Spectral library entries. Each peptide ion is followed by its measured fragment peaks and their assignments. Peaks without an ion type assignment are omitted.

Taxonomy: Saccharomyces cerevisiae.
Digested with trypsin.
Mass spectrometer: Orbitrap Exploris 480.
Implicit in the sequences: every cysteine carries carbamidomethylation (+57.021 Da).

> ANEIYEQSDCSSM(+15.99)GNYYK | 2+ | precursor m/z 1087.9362
129.102 -> I=43 = y1-H2O
130.086 -> I=50 = y1-NH3
136.076 -> I=174 = imm(Y)
147.113 -> I=72 = y1
169.060 -> I=83 = b2-NH3
186.087 -> I=395 = b2
244.094 -> I=86 = NE internal
287.136 -> I=39 = a3
293.114 -> I=68 = YE internal
297.119 -> I=32 = b3-H2O
298.104 -> I=162 = b3-NH3
310.177 -> I=99 = y2
315.130 -> I=999 = b3
357.178 -> I=78 = NEI internal
400.219 -> I=74 = a4
411.188 -> I=98 = b4-NH3
428.215 -> I=182 = b4
473.239 -> I=83 = y3
574.250 -> I=38 = b5-NH3
591.276 -> I=64 = b5
644.303 -> I=128 = y5
791.338 -> I=54 = y6
878.368 -> I=84 = y7
901.406 -> I=62 = y8-CH4SO
965.412 -> I=101 = y8
1061.436 -> I=50 = y9-CH4SO
1125.441 -> I=104 = y9
1176.459 -> I=49 = y10-CH4SO
1177.458 -> I=51 = y10-CH4SO isotope
1240.460 -> I=111 = y10
1263.489 -> I=148 = y11-CH4SO
1327.493 -> I=204 = y11
1438.513 -> I=101 = y12-NH3
1455.551 -> I=89 = y12
1456.545 -> I=127 = y12 isotope
1520.591 -> I=95 = y13-CH4SO
1521.597 -> I=114 = y13-CH4SO isotope
1567.577 -> I=51 = y13-NH3
1584.586 -> I=99 = y13
1585.597 -> I=152 = y13 isotope
1747.657 -> I=120 = y14
1748.648 -> I=227 = y14 isotope
Confidence: high, 99%

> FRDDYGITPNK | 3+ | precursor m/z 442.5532
120.080 -> I=221 = imm(F)
129.102 -> I=624 = y1-H2O
130.086 -> I=90 = y1-NH3
136.076 -> I=946 = imm(Y)
143.118 -> I=127 = GI-CO internal
147.113 -> I=193 = y1
171.113 -> I=98 = GI internal
199.108 -> I=110 = TP internal
212.103 -> I=175 = PN internal
244.130 -> I=97 = y2-NH3
261.156 -> I=282 = y2
267.621 -> I=95 = b4 2+
358.208 -> I=680 = y3
459.256 -> I=568 = y4
534.230 -> I=788 = b4
629.362 -> I=131 = y6
697.290 -> I=155 = b5
754.315 -> I=999 = b6
839.404 -> I=187 = a7
867.402 -> I=168 = b7
Confidence: high, 99%